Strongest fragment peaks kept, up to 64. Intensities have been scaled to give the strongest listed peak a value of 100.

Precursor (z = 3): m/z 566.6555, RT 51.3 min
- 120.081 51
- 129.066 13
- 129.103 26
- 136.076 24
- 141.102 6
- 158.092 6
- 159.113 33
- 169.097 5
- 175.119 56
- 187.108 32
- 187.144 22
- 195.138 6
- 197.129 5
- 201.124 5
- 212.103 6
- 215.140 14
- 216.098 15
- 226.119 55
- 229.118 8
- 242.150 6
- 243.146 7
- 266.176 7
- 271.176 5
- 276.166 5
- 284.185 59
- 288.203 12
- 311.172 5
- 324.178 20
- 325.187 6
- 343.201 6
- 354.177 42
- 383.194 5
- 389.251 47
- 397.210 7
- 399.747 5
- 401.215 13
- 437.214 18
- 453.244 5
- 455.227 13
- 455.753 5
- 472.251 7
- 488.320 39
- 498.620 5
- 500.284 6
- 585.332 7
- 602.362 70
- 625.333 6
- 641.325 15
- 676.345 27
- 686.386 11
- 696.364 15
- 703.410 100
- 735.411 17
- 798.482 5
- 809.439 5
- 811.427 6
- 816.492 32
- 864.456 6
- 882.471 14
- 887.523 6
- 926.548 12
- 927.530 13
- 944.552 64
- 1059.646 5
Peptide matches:
* VSPQQTLGALTNVTLR (confidence 50%)
* VSPQQTIGALTNVTLR (confidence 50%)
The sequence fits with Ile and with Leu.
Fragment annotation for the leading candidate: 703.410 y6; 602.362 y5; 944.552 y9; 175.119 y1; 226.119 PQ internal; 389.251 y3; 354.177 PQQ internal; 488.320 y4; 159.113 a2; 187.108 b2; 816.492 y7; 187.144 TL-CO internal; 216.098 TN internal; 641.325 b6; 215.140 TL internal; 882.471 b9; 129.066 GA internal; 927.530 y9-NH3; 455.227 PQQT internal; 288.203 y2; 926.548 y9-H2O; 686.386 y6-NH3; 585.332 y5-NH3; 811.427 b8; 625.333 PQQTLG internal; 864.456 b9-H2O; 242.150 LGA internal; 887.523 y8; 158.092 y1-NH3; 343.201 y6-H2O^2; 197.129 TL-H2O internal; 798.482 y7-H2O; 271.176 y2-NH3; 201.124 VT internal; 169.097 b2-H2O; 399.747 y7-H2O^2

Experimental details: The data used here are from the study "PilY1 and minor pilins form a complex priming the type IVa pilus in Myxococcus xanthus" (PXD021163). The material is from Myxococcus xanthus DK 1622. Conditions of this sample: strain: DK1622 derivative. Enzyme used for proteolysis: trypsin. Instrument for these spectra: Q Exactive.